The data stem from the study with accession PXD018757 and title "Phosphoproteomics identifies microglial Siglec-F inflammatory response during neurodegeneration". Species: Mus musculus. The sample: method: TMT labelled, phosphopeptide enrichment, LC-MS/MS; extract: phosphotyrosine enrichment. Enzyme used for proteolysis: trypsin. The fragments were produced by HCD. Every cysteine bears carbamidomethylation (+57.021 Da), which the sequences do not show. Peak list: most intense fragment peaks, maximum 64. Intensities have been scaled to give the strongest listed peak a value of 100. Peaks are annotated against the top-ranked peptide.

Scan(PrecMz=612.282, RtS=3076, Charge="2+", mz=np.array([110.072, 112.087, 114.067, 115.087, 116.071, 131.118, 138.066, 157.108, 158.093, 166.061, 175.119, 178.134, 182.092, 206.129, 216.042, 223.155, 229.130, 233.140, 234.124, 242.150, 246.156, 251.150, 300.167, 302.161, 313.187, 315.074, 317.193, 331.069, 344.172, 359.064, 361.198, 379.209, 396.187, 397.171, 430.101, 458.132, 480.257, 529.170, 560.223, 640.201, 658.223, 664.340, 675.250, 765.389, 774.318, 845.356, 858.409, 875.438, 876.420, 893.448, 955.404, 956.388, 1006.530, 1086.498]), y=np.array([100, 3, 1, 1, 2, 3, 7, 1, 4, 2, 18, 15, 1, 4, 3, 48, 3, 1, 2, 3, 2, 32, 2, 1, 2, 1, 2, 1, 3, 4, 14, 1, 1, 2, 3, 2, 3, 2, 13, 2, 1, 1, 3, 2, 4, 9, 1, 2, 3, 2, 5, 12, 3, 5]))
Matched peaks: y1 +R 175.12 | y2 +A 246.16 | y3 +A 317.19 | y4 +Y[+79.9663] 560.22 | y5 +D 675.25 | y6 +V 774.32 | y7 +A 845.36 | y9 +LQ 1086.50 | b2 +HL 251.15 | b3 +Q 379.21 | b6 +AVD 664.34 | y1-H2O 157.11 | y1-NH3 158.09 | y2-NH3 229.13 | y3-NH3 300.17 | y5-NH3 658.22 | y8-H2O 955.40 | y8-NH3 956.39 | b2-H2O 233.14 | b3-H2O 361.20 | a2 223.16 | int LQ 242.15 | int LQA 313.19 | int Y[+79.9663]A 315.07 | int DY[+79.9663]-CO 331.07 | int DY[+79.9663] 359.06 | int DY[+79.9663]A 430.10 | int VDY[+79.9663] 458.13 | int AVDY[+79.9663] 529.17 | imm. H 110.07 | imm. R-NH3 112.09 | imm. Y(ph) 216.04
Putative IDs:
* HLQAVDY[+79.9663]AAR (very high)
Modified residues: phosphorylation on Y7 | Monoisotopic mass: 1222.5496 Da | Explained intensity: 82% | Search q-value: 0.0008 | From protein: Synaptic vesicle glycoprotein 2A (Sv2a, Q9JIS5) | Protein positions: 474-483 | Organism: Mus musculus | Measured neutral mass: 1222.549 Da | Residues whose order the peaks leave open: none